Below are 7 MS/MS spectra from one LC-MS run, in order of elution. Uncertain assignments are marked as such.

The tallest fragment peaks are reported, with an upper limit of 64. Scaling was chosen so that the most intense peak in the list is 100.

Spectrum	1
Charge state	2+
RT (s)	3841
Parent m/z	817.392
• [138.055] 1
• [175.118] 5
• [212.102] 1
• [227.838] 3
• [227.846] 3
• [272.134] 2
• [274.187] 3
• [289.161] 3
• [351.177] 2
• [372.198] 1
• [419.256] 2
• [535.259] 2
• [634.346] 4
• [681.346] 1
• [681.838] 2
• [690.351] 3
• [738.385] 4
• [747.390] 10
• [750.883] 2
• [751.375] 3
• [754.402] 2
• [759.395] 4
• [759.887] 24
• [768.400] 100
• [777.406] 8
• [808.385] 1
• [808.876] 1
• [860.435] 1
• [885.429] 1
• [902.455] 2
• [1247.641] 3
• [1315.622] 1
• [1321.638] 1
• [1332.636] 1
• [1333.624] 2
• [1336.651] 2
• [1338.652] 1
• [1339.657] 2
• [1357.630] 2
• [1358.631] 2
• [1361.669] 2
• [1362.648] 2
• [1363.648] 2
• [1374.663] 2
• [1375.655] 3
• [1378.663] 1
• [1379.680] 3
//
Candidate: [TMTpro]-NSQPNRYT[Phospho]NR
Certainty: 0.99
Peak assignments: 175.118 [y1] | 212.102 [int(PN)] | 272.134 [y2-NH3] | 289.161 [y2] | 372.198 [y3-H3PO4] | 419.256 [b1] | 535.259 [y4-H3PO4] | 634.346 [b3] | 681.346 [b9-H3PO4^2] | 768.400 [precursor-H3PO4^2] | 808.385 [precursor-H2O^2] | 808.876 [precursor-NH3^2] | 902.455 [y7-H3PO4] | 1247.641 [b8-H3PO4] | 1361.669 [b9-H3PO4]

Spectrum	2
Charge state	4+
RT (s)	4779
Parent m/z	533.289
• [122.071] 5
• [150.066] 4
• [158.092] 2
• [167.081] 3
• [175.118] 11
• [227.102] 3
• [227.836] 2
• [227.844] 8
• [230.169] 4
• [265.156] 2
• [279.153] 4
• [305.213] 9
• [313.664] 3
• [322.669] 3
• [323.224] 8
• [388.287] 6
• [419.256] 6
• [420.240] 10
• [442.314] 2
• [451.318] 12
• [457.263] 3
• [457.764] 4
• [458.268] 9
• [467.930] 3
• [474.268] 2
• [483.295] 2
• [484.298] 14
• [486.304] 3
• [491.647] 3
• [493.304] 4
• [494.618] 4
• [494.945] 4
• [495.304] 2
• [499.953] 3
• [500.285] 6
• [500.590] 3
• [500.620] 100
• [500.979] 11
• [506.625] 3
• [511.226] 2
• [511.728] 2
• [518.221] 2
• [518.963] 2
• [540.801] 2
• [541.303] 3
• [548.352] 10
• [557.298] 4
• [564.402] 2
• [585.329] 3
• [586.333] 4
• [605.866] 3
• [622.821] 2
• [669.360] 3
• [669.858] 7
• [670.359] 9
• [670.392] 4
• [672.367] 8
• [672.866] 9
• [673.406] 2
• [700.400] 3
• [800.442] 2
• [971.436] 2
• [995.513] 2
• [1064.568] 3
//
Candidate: [TMTpro]-DHSM[Oxidation]EDPDK[TMTpro]K[TMTpro]
Certainty: 0.90
Peak assignments: 279.153 [b2^2] | 305.213 [tag ion] | 313.664 [b3-H2O^2] | 322.669 [b3^2] | 420.240 [b1] | 442.314 [y2^2] | 451.318 [y1] | 518.221 [b6^2] | 548.352 [y4^2] | 557.298 [b2] | 605.866 [y5^2] | 670.392 [y6^2] | 971.436 [b6-CH4SO]

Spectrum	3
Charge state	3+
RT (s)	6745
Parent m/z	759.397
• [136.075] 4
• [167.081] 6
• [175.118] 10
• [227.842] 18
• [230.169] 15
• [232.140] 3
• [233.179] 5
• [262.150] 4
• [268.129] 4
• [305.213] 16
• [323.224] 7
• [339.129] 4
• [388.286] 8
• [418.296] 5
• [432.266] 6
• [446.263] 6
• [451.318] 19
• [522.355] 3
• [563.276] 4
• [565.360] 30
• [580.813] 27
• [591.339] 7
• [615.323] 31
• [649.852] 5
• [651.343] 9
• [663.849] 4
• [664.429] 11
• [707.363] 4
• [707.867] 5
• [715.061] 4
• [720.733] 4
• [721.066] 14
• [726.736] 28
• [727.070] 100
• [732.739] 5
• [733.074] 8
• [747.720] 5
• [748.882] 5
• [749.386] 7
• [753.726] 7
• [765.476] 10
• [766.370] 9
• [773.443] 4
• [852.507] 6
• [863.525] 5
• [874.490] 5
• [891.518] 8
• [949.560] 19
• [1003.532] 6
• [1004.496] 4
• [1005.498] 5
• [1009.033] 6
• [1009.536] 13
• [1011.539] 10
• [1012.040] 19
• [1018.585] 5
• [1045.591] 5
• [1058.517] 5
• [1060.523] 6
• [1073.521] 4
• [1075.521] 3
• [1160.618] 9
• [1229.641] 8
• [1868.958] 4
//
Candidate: [TMTpro]-LRESTPGDS[Phospho]PSTVNK[TMTpro]
Certainty: 0.99
Peak assignments: 305.213 [tag ion] | 418.296 [b1] | 446.263 [b5^2] | 451.318 [y1] | 565.360 [y2] | 580.813 [b8^2] | 615.323 [b9-H3PO4^2] | 663.849 [b10-H3PO4^2] | 664.429 [y3] | 707.363 [b11-H3PO4^2] | 707.867 [b11-H3PO4^2 iso1] | 726.736 [precursor-H3PO4^3] | 765.476 [y4] | 773.443 [b4-NH3] | 852.507 [y5] | 863.525 [a5] | 874.490 [b5-NH3] | 891.518 [b5] | 949.560 [y6] | 1018.585 [y7-H3PO4] | 1045.591 [b7] | 1160.618 [b8] | 1229.641 [b9-H3PO4]

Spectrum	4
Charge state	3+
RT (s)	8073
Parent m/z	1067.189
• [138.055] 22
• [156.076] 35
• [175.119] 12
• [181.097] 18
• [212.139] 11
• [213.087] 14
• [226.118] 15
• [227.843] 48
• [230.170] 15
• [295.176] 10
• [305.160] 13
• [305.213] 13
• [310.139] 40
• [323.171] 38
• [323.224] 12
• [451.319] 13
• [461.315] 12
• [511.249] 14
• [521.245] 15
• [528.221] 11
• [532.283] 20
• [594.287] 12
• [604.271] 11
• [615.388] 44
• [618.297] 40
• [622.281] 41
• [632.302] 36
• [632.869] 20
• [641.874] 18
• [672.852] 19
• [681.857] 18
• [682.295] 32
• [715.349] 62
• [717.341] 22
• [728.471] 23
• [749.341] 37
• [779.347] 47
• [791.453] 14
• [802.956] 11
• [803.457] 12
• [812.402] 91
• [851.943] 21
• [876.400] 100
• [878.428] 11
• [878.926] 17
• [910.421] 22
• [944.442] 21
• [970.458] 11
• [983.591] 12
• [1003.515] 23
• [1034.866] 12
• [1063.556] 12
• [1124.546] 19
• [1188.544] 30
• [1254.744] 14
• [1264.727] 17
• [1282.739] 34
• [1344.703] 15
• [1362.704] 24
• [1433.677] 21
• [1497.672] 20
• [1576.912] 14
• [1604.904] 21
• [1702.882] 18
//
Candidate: [TMTpro]-RATLGPT[Phospho]PTTPPQPPDPSQPPPGPM[Oxidation]QH
Certainty: 0.50
Competing matches: [TMTpro]-RAT[Phospho]LGPTPTTPPQPPDPSQPPPGPM[Oxidation]QH, probability 0.35; something else, probability 0.15
Too few site-determining ions to place the modification firmly.
Peak assignments, assuming the first: 156.076 [y1] | 213.087 [int(PD)] | 226.118 [int(PQ)] | 305.213 [tag ion] | 310.139 [int(PPD)] | 323.171 [int(PPQ)] | 461.315 [b1] | 521.245 [y5-CH4SO] | 528.221 [y4] | 532.283 [b7-H2O^2] | 615.388 [b3-H2O] | 618.297 [y6-CH4SO] | 622.281 [int(PPDPSQ)] | 632.302 [int(PPQPPD)] | 641.874 [b10-H3PO4^2] | 681.857 [b10-H2O^2] | 682.295 [y6] | 715.349 [y7-CH4SO] | 717.341 [y14-CH4SO^2] | 728.471 [b4-H2O] | 749.341 [y14^2] | 779.347 [y7] | 802.956 [b13-H3PO4^2] | 803.457 [b13-H3PO4^2 iso1] | 812.402 [y8-CH4SO] | 851.943 [b13^2] | 876.400 [y8] | 878.428 [y17-CH4SO^2] | 878.926 [y17-CH4SO^2 iso1] | 910.421 [y17^2] | 983.591 [b7-H3PO4] | 1063.556 [b7-H2O] | 1124.546 [y11-CH4SO] | 1188.544 [y11] | 1282.739 [b10-H3PO4] | 1362.704 [b10-H2O] | 1433.677 [y14-CH4SO] | 1497.672 [y14] | 1604.904 [b13-H3PO4] | 1702.882 [b13]

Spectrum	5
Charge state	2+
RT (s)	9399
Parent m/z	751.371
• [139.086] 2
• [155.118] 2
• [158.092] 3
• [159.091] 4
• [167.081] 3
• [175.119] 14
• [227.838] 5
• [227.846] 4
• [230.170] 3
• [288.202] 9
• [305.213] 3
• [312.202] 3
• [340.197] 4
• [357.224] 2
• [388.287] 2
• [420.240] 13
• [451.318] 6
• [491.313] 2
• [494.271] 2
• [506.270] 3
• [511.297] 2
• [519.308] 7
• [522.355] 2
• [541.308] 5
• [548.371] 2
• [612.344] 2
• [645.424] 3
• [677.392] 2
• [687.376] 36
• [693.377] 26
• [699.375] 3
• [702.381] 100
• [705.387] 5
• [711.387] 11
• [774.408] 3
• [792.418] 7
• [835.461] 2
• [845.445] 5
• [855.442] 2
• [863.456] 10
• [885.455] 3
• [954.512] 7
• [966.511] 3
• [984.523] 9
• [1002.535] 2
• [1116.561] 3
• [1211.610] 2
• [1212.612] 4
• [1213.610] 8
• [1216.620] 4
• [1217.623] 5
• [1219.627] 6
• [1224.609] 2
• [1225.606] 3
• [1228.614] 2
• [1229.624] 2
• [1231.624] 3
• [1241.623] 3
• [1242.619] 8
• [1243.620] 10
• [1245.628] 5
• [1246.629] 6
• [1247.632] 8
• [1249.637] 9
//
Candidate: [TMTpro]-DVWSAPSS[Phospho]LR
Certainty: 0.75
Competing matches: [TMTpro]-DVWSAPS[Phospho]SLR, probability 0.25
Too few site-determining ions to place the modification firmly.
Peak assignments, assuming the first: 158.092 [y1-NH3] | 159.091 [Imm-W] | 175.119 [y1] | 288.202 [y2] | 305.213 [tag ion] | 357.224 [y3-H3PO4] | 420.240 [b1] | 491.313 [a2] | 519.308 [b2] | 541.308 [y5-H3PO4] | 612.344 [y6-H3PO4] | 677.392 [a3] | 687.376 [b3-H2O] | 699.375 [y7-H3PO4] | 702.381 [precursor-H3PO4^2] | 705.387 [b3] | 774.408 [b4-H2O] | 792.418 [b4] | 835.461 [a5] | 845.445 [b5-H2O] | 863.456 [b5] | 885.455 [y8-H3PO4] | 984.523 [y9-H3PO4] | 1116.561 [b8-H3PO4]

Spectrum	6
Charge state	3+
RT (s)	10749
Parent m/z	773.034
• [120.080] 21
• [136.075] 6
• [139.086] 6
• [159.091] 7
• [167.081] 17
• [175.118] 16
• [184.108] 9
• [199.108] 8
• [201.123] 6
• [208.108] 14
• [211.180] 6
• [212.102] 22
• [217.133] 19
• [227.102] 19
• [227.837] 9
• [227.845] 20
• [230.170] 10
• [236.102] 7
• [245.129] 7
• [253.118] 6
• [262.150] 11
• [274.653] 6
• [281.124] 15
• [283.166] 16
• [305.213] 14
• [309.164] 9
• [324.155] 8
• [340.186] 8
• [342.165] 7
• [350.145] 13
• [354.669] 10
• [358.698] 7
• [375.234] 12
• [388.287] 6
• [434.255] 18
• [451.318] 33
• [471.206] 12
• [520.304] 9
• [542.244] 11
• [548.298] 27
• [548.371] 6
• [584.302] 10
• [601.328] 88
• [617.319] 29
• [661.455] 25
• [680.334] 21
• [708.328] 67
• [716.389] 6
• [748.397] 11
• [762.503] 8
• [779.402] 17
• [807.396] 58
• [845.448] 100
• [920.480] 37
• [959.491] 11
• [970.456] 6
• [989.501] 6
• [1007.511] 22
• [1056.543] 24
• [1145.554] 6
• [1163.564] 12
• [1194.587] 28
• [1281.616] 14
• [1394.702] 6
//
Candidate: [TMTpro]-ENC[Carbamidomethyl]VLSSS[Phospho]PNPFPEISR
Certainty: 0.85
Competing matches: [TMTpro]-ENC[Carbamidomethyl]VLSS[Phospho]SPNPFPEISR, probability 0.10
Too few site-determining ions to place the modification firmly.
Peak assignments, assuming the first: 120.080 [Imm-F] | 175.118 [y1] | 184.108 [int(PN-CO)] | 199.108 [int(PE-CO)] | 201.123 [int(LS)] | 212.102 [int(PN)] | 217.133 [int(PF-CO)] | 227.102 [int(PE)] | 245.129 [int(PF)] | 262.150 [y2] | 305.213 [tag ion] | 340.186 [int(PEI)] | 375.234 [y3] | 434.255 [b1] | 520.304 [a2] | 548.298 [b2] | 584.302 [y5-NH3] | 601.328 [y5] | 680.334 [a3] | 708.328 [b3] | 748.397 [y6] | 779.402 [a4] | 807.396 [b4] | 845.448 [y7] | 920.480 [b5] | 959.491 [y8] | 989.501 [b6-H2O] | 1007.511 [b6] | 1056.543 [y9] | 1163.564 [b8-H3PO4]

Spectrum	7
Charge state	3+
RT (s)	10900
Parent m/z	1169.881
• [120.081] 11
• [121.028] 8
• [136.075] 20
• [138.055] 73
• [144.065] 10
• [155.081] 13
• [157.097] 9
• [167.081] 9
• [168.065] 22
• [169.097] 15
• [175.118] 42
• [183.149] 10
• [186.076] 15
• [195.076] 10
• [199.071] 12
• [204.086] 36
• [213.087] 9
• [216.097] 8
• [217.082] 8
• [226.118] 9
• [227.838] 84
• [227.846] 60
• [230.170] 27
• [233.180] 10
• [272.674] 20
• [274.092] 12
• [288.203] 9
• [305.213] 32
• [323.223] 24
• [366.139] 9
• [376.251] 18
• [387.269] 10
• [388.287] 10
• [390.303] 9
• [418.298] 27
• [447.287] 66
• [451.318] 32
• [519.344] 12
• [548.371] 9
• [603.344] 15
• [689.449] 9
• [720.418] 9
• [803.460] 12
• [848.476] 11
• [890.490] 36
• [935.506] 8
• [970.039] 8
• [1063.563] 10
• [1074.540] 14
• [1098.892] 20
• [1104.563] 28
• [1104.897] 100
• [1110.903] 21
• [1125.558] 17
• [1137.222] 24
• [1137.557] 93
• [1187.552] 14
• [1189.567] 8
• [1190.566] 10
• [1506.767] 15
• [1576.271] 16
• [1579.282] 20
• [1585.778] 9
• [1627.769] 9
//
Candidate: [TMTpro]-LTSNQSQGSALDK[TMTpro]S[Phospho]DDS[Phospho]DSSLSEVLR
Certainty: 0.90
Competing matches: [TMTpro]-LTSNQSQGS[Phospho]ALDK[TMTpro]SDDS[Phospho]DSSLSEVLR, probability 0.05
Too few site-determining ions to place the modification firmly.
Peak assignments, assuming the first: 175.118 [y1] | 216.097 [int(GSA)] | 288.203 [y2] | 305.213 [tag ion] | 387.269 [y3] | 390.303 [a1] | 418.298 [b1] | 519.344 [b2] | 603.344 [y5] | 720.418 [b4] | 803.460 [y7] | 848.476 [b5] | 890.490 [y8] | 935.506 [b6] | 970.039 [b13^2] | 1063.563 [b7] | 1074.540 [y10-H3PO4] | 1137.222 [precursor-H3PO4^3] | 1137.557 [precursor-H3PO4^3 iso1] | 1189.567 [y11-H3PO4] | 1190.566 [y11-H3PO4 iso1] | 1506.767 [b12]

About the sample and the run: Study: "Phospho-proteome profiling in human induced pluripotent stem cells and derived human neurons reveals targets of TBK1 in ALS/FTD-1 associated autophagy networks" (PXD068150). The sample was prepared from Homo sapiens. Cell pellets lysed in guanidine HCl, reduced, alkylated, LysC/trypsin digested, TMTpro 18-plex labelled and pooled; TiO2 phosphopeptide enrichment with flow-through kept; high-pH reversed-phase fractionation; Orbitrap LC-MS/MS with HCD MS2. Recorded for this sample: method: TMTpro 18-plex, Orbitrap HCD MS2. The enzyme used for digestion was trypsin. Fragmentation method: HCD.